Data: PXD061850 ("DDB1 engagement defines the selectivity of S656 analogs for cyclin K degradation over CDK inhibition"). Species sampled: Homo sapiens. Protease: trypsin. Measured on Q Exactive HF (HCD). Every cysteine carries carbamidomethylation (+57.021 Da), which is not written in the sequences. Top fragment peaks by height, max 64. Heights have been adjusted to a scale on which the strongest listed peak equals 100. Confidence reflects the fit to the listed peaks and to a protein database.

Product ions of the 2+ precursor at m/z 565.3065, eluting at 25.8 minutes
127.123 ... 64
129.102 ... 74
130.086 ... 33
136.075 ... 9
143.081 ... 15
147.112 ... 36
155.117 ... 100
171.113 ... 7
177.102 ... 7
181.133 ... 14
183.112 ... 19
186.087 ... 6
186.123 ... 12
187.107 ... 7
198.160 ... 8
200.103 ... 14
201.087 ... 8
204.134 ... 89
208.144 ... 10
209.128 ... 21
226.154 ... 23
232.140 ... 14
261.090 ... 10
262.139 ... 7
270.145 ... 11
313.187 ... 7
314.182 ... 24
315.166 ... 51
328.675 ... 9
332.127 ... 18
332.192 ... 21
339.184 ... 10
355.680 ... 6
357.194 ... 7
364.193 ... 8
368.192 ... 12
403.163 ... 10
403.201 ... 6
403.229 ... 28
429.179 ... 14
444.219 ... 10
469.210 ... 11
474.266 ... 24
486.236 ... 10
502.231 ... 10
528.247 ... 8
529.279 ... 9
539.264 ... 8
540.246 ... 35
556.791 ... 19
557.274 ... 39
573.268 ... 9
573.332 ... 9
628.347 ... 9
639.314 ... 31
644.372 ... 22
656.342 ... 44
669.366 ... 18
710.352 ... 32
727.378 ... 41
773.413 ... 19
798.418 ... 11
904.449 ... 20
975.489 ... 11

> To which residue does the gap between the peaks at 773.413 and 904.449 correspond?
The match is methionine (M): gap 131.036, residue mass 131.040.

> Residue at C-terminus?
Residue: lysine (K).

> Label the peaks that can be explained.
y1 +K: 147.112
y2 +G: 204.134
y3 +Q: 332.192
y4 +A: 403.229
y5 +A: 474.266
y6 +V: 573.332
y7 +A: 644.372
y8 +E: 773.413
y9 +M: 904.449
y10 +A: 975.489
b1 +[Delta:H(2)C(2)]-K: 155.117
b2 +A: 226.154
b3 +M: 357.194
b4 +E: 486.236
b5 +A: 557.274
b6 +V: 656.342
b6++: 328.675
b7 +A: 727.378
b7++: 364.193
b8 +A: 798.418
y1-H2O: 129.102
y1-NH3: 130.086
y2-H2O: 186.123
y2-NH3: 187.107
y3-H2O: 314.182
y3-NH3: 315.166
y9-NH3++: 444.219
b2-H2O: 208.144
b2-NH3: 209.128
b3-H2O: 339.184
b4-NH3: 469.210
b5-H2O: 539.264
b5-NH3: 540.246
b6-NH3: 639.314
b7-NH3: 710.352
b7-NH3++: 355.680
a1: 127.123
a2: 198.160
a5: 529.279
a6: 628.347
p-NH3++: 556.791
int AA: 143.081
int AV: 171.113
int QG: 186.087
int AQ: 200.103
int EA: 201.087
int ME: 261.090
int AVAA: 313.187
int AME: 332.127
int AMEA: 403.163

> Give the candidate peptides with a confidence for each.
[Delta:H(2)C(2)]-KAMEAVAAQGK (90%)